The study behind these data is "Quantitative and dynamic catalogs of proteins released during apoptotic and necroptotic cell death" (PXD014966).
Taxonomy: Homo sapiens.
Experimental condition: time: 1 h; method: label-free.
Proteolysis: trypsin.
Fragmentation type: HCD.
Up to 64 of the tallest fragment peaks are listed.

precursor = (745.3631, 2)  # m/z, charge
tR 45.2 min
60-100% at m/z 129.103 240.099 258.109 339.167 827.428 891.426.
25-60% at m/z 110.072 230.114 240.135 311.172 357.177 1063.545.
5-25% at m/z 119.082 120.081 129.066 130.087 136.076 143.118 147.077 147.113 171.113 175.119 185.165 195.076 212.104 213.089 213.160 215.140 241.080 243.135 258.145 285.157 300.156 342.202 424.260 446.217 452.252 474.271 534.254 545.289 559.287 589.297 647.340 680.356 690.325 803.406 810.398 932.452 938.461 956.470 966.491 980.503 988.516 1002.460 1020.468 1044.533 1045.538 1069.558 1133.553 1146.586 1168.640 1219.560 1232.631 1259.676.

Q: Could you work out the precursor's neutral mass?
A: The value is 1488.712 Da, the product of (m/z − 1.00728) and 2.

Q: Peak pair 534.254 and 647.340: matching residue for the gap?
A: Delta = 113.086; match: leucine or isoleucine (L/I) (residue mass 113.084).

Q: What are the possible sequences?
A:
1. EQVLEPM[Oxidation]LNGTDK (99%)

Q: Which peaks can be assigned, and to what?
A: 147.113: y(1), 534.254: y(5), 647.340: y(6), 891.426: y(8), 446.217: y(8)++, 1020.468: y(9), 1133.553: y(10), 1232.631: y(11), 258.109: b(2), 357.177: b(3), 956.470: b(8), 129.103: y(1)-H2O, 130.087: y(1)-NH3, 827.428: y(8)-CH4SO, 1002.460: y(9)-H2O, 1069.558: y(10)-CH4SO, 240.099: b(2)-H2O, 241.080: b(2)-NH3, 339.167: b(3)-H2O, 452.252: b(4)-H2O, 938.461: b(8)-H2O, 230.114: a(2), 185.165: internal-VL-CO, 213.160: internal-VL, 215.140: internal-LE-CO, 243.135: internal-LE, 285.157: internal-LNG, 342.202: internal-VLE
Probable co-eluting peptide: AVEKPPQTEHIEL (2+), giving 171.113: b(2), 300.156: b(3), 966.491: y(8), 980.503: b(9), 1063.545: y(9)